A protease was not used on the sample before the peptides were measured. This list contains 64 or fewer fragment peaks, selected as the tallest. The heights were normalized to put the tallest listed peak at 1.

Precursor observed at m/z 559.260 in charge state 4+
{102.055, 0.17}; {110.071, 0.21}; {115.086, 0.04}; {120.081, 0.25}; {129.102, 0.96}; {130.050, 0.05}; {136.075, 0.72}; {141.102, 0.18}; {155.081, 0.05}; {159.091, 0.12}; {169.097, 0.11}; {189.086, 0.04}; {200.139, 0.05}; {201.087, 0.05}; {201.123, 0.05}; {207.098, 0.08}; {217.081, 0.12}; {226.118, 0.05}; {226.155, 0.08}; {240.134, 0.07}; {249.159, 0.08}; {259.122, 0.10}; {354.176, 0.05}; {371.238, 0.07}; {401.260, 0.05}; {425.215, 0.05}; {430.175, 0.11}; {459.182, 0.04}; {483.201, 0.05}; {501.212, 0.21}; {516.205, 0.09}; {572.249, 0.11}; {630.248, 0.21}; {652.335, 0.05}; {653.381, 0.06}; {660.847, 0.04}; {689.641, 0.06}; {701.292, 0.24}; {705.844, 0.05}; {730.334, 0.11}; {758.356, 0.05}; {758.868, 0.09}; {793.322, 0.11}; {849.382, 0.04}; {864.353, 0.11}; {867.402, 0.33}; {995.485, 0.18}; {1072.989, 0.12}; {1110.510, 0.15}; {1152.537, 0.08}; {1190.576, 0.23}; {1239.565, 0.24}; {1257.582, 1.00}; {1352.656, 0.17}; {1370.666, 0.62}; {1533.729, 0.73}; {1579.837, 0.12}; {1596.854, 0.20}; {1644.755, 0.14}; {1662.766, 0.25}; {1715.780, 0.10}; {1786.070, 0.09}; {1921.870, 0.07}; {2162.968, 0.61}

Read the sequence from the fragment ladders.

The precursor at m/z 559.260, charge 4+, has a neutral mass of 2233.011 Da.

From a start of water plus a proton (19.018), the y ions read from the C-terminal end:
y? 459.182: +440.164 = an open gap
y? 516.205: +57.023 = G
y? 730.334: +214.129 = possibly L/I + T (order not shown)
y? 867.402: +137.068 = H
y? 995.485: +128.083 = K
y? 1110.510: +115.025 = D
y? 1257.582: +147.072 = F
y? 1370.666: +113.084 = L/I
y? 1533.729: +163.063 = Y
y? 1662.766: +129.037 = E
y? 1921.870: +259.104 = possibly C + R, or M + Q (order not shown)
y? 2162.968: +241.098 = an open gap
Subtract the last y ion from the whole peptide (MH+): 71.05 = A

Series: b; read from: N-terminus; start: a proton (1.007):
b2 169.097: +168.090 = possibly A + P (order not shown)
b3 226.118: +57.021 = G
b? 501.212: +275.094 = possibly M(+15.99) + Q (order not shown)
b? 572.249: +71.037 = A
b? 701.292: +129.043 = E
b? 864.353: +163.061 = Y

Across the two ladders, b 169.097 to the complement of y 2162.968: 97.04 = P
Across the two ladders, b 226.118 to the complement of y 1921.870: 87.04 = S
Across the two ladders, b 501.212 to the complement of y 1921.870: 188.06 = possibly G + M (order not shown)

Reading, N- to C-terminus: APGS(188.06 Da)AEYLFDKH(214.129 Da)G(440.164 Da) (unresolved stretches are given as masses). Read L as L or I.

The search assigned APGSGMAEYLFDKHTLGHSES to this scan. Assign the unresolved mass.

188.06 = GM (calculated 188.062)
214.129 = TL (calculated 214.132)
440.164 = HSES (calculated 440.166)
The whole peptide comes to 2233.011 Da, against 2233.011 measured.

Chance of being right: 99%
Ion assignments:
- 102.055: imm(E)
- 110.071: imm(H)
- 120.081: imm(F)
- 136.075: imm(Y)
- 141.102: a2
- 155.081: int. PG
- 169.097: b2
- 201.087: int. AE
- 217.081: y2-H2O
- 226.118: b3
- 430.175: int. PGSGM
- 459.182: y4
- 483.201: b6-H2O
- 501.212: b6
- 516.205: y5
- 572.249: b7
- 701.292: b8
- 730.334: y7
- 758.356: y13-H2O++
- 849.382: y8-H2O
- 864.353: b9
- 867.402: y8
- 995.485: y9
- 1072.989: y20-H2O++
- 1110.510: y10
- 1239.565: y11-H2O
- 1257.582: y11
- 1352.656: y12-H2O
- 1370.666: y12
- 1533.729: y13
- 1644.755: y14-H2O
- 1662.766: y14
- 1715.780: y15-H2O
- 1921.870: y17
- 2162.968: y20